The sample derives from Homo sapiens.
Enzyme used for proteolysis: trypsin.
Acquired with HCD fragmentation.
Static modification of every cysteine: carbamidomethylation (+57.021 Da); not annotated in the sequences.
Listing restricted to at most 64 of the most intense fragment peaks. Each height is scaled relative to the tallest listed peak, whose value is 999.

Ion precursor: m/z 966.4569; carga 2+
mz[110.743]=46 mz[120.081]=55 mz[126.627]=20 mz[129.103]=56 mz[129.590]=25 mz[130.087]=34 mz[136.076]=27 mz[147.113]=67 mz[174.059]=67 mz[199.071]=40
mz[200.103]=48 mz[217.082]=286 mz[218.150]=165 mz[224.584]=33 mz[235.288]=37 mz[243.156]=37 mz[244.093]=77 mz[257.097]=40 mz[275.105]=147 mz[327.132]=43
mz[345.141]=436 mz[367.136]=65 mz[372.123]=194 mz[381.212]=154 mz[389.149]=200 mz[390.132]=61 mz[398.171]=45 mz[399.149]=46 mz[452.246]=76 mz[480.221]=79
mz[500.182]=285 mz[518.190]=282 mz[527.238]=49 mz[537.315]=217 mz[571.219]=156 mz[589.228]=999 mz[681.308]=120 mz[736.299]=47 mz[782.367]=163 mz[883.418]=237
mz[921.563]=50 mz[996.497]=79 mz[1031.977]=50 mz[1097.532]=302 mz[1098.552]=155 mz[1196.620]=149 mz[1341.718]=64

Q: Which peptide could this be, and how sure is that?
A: [+42.0106]-MTDQAFVTLTTNDAYAK [0.99]

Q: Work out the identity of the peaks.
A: 147.113 y1; 218.150 y2; 381.212 y3; 452.246 y4; 681.308 y6; 782.367 y7; 883.418 y8; 996.497 y9; 1097.532 y10; 1196.620 y11; 174.059 b1; 275.105 b2; 390.132 b3; 518.190 b4; 589.228 b5; 736.299 b6; 129.103 y1-H2O; 130.087 y1-NH3; 257.097 b2-H2O; 372.123 b3-H2O; 500.182 b4-H2O; 571.219 b5-H2O; 199.071 internal-TD-H2O; 200.103 internal-QA; 217.082 internal-TD; 244.093 internal-DQ; 327.132 internal-TDQ-H2O; 345.141 internal-TDQ; 120.081 imm. F; 136.076 imm. Y

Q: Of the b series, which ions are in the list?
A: b1, b2, b3, b4, b5 and b6.